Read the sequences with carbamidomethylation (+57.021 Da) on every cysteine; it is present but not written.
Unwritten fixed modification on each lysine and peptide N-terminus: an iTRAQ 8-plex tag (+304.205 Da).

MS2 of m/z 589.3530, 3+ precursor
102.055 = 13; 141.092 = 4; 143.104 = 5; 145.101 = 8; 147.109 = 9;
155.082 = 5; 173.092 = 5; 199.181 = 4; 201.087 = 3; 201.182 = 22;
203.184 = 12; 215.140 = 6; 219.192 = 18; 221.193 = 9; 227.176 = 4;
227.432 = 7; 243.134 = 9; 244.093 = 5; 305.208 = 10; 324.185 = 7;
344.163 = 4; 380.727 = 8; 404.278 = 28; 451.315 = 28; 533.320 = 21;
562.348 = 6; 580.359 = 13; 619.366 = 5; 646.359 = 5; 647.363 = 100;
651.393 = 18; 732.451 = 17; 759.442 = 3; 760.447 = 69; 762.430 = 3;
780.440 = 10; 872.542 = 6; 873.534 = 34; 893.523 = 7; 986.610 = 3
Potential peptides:
  VENLLLEAEK: 0.99
Modifications: only the fixed ones | Chemical formula: C65[13C]14H136N18[15N]2O24 | Calculated monoisotopic mass: 1765.0447 Da | Precursor mass error: -4.2 ppm | Bonds covered: 9 of 9 | Order not shown by the fragments: none
Peaks accounted for: 451.315 y1 +K; 580.359 y2 +E; 651.393 y3 +A; 780.440 y4 +E; 893.523 y5 +L; 404.278 b1 +V; 533.320 b2 +E; 647.363 b3 +N; 760.447 b4 +L; 873.534 b5 +L; 986.610 b6 +L; 562.348 y2-H2O; 762.430 y4-H2O; 619.366 a3; 732.451 a4; 173.092 int(EA-CO); 199.181 int(LL-CO); 201.087 int(EA); 215.140 int(LE-CO); 227.176 int(LL); 243.134 int(LE); 244.093 int(EN); 102.055 E immonium; 305.208 tag ion

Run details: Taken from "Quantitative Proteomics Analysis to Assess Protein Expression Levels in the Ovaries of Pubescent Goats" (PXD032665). The sample material stems from Capra hircus. Sample conditions: strain: Anhui white goat; material: ovary; itraq mix: prepubertal and pubertal ovaries. Protease used: trypsin. MS instrument: Q Exactive HF.